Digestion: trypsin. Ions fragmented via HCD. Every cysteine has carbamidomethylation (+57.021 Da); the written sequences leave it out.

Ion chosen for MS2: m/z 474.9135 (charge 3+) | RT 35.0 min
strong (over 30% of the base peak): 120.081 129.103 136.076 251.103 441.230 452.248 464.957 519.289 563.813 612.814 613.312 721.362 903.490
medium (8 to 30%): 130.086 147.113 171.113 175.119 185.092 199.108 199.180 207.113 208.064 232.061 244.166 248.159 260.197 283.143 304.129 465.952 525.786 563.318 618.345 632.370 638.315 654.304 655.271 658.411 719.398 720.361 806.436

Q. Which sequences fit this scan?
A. TPSSFPSSLSKER, very high

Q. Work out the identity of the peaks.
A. 903.490 y8+; 452.248 y8++; 120.081 F immonium; 519.289 y4+; 441.230 y12+++; 613.312 y11++ 13C; 612.814 y11++; 171.113 a2+; 806.436 y7+; 199.108 b2+; 632.370 y5+; 719.398 y6+; 525.786 y9++; 175.119 y1+